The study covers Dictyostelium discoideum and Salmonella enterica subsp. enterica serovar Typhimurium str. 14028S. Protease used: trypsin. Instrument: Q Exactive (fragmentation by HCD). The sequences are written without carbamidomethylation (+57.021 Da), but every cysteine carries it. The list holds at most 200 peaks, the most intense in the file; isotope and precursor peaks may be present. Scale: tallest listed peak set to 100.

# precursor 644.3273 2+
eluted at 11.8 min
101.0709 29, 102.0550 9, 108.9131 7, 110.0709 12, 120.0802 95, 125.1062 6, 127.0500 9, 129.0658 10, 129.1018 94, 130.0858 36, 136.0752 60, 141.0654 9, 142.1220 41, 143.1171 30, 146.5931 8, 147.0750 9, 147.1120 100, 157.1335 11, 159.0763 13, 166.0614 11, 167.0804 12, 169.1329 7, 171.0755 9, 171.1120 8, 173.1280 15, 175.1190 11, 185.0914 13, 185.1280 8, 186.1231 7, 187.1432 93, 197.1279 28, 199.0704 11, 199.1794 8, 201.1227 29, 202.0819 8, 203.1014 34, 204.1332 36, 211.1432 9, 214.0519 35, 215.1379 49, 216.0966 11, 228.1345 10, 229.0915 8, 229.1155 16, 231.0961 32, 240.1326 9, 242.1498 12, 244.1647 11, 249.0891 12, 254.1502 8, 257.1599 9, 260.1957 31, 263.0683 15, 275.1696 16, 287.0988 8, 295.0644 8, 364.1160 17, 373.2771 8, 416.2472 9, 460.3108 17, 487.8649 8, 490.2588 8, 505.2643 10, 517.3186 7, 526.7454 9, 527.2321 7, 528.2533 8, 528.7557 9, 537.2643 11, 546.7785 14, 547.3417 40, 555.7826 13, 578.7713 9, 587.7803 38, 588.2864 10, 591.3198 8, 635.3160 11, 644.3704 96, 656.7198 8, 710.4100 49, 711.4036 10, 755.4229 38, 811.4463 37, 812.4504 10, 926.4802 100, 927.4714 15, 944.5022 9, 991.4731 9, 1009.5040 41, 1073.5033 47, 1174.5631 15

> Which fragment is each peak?
147.1120 y1, 260.1957 y2, 373.2771 y3, 460.3108 y4, 547.3417 y5, 710.4100 y6, 811.4463 y7, 926.4802 y8, 1073.5033 y9, 537.2643 y9(2+), 1174.5631 y10, 587.7803 y10(2+), 215.1379 b2, 129.1018 y1-H2O, 130.0858 y1-NH3, 505.2643 y9-CH4SO(2+), 528.2533 y9-H2O(2+), 528.7557 y9-NH3(2+), 555.7826 y10-CH4SO(2+), 578.7713 y10-H2O(2+), 197.1279 b2-H2O, 187.1432 a2, 635.3160 precursor-H2O(2+), 173.1280 internal-SL-CO, 201.1227 internal-SL, 249.0891 internal-TM(ox), 263.0683 internal-M(ox)D, 364.1160 internal-TM(ox)D, 136.0752 immonium Y, 588.2864 y10(2+) M+1, 812.4504 y7 M+1

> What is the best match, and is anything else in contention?
ITM(ox)DTYSSLIK, almost certain

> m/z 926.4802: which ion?
You are looking at y8 at m/z 926.4802, which corresponds to the last 8 residues (DTYSSLIK), charge 1+.